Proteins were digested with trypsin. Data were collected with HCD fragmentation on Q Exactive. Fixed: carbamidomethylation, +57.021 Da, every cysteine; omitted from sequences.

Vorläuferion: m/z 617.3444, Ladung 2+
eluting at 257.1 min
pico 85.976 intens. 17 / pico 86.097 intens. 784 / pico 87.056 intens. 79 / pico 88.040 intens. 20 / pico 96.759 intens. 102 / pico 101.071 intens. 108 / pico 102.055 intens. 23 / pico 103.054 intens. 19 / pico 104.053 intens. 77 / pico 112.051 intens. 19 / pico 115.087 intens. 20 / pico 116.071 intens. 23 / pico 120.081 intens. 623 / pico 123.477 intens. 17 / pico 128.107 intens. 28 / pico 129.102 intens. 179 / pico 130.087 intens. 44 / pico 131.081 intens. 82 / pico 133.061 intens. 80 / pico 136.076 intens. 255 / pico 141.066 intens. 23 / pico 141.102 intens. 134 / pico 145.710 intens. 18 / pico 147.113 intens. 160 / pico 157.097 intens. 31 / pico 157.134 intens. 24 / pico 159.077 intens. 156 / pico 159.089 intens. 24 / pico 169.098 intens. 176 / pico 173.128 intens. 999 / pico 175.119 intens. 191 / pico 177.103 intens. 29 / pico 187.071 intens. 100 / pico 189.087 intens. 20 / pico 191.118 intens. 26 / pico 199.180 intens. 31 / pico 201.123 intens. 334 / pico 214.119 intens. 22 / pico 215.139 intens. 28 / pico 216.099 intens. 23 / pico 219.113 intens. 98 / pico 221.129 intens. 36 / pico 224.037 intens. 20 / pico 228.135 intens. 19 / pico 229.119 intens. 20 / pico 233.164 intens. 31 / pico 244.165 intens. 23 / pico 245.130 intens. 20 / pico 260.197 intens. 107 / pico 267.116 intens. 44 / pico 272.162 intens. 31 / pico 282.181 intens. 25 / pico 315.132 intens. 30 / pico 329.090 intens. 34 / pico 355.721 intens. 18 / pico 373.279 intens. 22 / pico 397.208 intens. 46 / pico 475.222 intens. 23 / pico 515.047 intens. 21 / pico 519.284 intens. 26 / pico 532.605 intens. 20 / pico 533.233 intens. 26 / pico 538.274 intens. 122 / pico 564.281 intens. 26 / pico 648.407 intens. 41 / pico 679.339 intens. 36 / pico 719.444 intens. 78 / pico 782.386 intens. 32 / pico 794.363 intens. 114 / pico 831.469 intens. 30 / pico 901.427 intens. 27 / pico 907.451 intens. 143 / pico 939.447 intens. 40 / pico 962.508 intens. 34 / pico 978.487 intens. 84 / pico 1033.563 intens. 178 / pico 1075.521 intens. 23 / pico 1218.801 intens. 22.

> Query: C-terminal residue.
K (lysine).

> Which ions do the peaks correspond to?
immonium L/I at 86.097 | immonium D at 88.040 | immonium Q at 101.071 | immonium F at 120.081 | y1-H2O+ at 129.102 | y1-NH3+ at 130.087 | y1+ at 147.113 | internal-AD-CO at 159.077 | a2+ at 173.128 | internal-AD at 187.071 | internal-AF-CO at 191.118 | b2+ at 201.123 | internal-AF at 219.113 | a3+ at 244.165 | y2+ at 260.197 | b3+ at 272.162 | internal-ADQ at 315.132 | y3+ at 373.279 | y5+ at 648.407 | y6+ at 719.444 | y9+ at 1033.563

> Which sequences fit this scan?
1. SIADQAFQILK: high

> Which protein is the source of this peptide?
Acetyl-coenzyme A synthetase (TRIADDRAFT_27464, B3S2N4, Trichoplax adhaerens), residues 214 to 224.

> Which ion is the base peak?
That's a2+ at m/z 173.128, in other words the first 2 residues (SI), charge 1+, minus CO.

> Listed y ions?
y1, y2, y3, y5, y6 and y9.